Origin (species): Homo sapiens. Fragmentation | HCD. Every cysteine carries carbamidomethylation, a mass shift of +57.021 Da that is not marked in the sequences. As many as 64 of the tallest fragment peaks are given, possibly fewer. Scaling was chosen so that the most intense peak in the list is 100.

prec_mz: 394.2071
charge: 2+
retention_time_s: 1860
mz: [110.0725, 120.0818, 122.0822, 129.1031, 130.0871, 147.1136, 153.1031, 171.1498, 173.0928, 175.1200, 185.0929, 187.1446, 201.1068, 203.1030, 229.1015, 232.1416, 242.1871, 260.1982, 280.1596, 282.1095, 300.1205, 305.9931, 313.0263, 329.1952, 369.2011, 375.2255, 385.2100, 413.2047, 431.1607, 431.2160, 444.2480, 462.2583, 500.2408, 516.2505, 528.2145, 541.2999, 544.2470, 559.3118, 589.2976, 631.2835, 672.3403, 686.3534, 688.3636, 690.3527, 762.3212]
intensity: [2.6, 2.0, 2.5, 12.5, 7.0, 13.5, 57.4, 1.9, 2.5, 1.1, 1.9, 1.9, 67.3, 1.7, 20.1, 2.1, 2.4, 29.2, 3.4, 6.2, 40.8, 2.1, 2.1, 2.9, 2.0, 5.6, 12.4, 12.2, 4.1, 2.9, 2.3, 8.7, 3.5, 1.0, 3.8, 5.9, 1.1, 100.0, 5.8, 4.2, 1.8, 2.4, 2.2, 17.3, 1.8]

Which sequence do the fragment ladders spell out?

Precursor (2+) at m/z 394.2071: neutral mass 786.400 Da.

y series, C-terminal residue first, counted from water plus a proton (19.018):
y1 147.1136: +128.0958 = K
y2 260.1982: +113.0846 = L/I
y3 375.2255: +115.0273 = D
y4 462.2583: +87.0328 = S
y5 559.3118: +97.0535 = P
y6 690.3527: +131.0409 = M
Last y ion to MH+: 97.05 = P

b series, reading in from the N-terminus, initial value a proton (1.007):
b2 229.1015: +228.0942 = a gap (could be D + L/I, or E + V, or M + P, or N + N, in either order)
b? 528.2145: +299.1130 = a gap that this step does not resolve
MH+ minus water minus the last b ion: 241.18 = a gap (could be K + L/I, in either order)

The peptide in the match is PMPSDLK, at 786.395 Da by calculation. The steps do not tell L from I, so the letters chosen there are not shown by the ladders.

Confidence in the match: secure, 99%
Identified fragments: 147.1136 (y1) | 260.1982 (y2) | 375.2255 (y3) | 462.2583 (y4) | 559.3118 (y5) | 280.1596 (y5++) | 690.3527 (y6) | 229.1015 (b2) | 528.2145 (b5) | 129.1031 (y1-H2O) | 130.0871 (y1-NH3) | 242.1871 (y2-H2O) | 444.2480 (y4-H2O) | 541.2999 (y5-H2O) | 672.3403 (y6-H2O) | 201.1068 (a2) | 185.0929 (internal PS) | 282.1095 (internal PSD-H2O) | 300.1205 (internal PSD) | 413.2047 (internal PSDL) | 431.1607 (internal MPSD)